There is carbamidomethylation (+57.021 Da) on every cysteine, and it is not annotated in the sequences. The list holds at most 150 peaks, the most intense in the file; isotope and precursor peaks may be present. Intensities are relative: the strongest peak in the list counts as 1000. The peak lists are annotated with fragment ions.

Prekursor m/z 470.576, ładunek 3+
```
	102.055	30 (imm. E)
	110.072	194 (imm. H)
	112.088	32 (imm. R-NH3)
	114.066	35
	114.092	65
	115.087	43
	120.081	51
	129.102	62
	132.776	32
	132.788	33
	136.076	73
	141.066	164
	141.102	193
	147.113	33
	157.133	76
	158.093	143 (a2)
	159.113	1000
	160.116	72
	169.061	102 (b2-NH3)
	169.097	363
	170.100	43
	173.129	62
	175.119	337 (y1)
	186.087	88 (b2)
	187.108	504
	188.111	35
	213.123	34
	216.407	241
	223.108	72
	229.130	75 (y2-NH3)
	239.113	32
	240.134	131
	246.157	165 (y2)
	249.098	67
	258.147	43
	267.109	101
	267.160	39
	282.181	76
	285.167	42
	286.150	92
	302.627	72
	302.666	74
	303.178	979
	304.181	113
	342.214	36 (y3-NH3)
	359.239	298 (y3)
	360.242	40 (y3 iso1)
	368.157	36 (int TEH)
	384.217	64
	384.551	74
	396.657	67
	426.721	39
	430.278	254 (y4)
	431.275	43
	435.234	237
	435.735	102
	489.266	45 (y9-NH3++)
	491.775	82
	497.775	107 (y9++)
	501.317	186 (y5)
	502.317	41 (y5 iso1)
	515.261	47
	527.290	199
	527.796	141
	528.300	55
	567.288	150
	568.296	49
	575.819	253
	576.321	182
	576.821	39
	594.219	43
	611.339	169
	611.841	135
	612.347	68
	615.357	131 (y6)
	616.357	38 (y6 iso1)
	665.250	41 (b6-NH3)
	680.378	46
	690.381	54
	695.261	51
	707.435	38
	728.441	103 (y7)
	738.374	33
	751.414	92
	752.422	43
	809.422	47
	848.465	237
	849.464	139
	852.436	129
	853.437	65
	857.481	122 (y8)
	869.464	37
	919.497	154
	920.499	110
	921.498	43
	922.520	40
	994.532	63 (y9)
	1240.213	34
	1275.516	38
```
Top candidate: ANTEHELNAALAR 99%
Molecular formula: C58H96N20O21
Cleavages seen: 10 of 12
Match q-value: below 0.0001
Source protein: MICOS complex subunit MIC60 (EmuJ_000851600, A0A068Y803)
Species: Echinococcus multilocularis
Order not fixed by the main ion series: A1-N2, T3-E4

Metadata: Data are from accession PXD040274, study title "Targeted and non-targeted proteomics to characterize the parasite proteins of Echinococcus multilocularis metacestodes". The origin of the sample is Echinococcus multilocularis. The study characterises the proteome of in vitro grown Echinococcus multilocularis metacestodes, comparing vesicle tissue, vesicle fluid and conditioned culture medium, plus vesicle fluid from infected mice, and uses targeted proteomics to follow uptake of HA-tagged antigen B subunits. Experimental condition: material: metacestode vesicle tissue; method: nanoLC C18, Q Exactive, data-dependent label-free. Proteins were proteolysed with trypsin. Note that fragmentation was by HCD.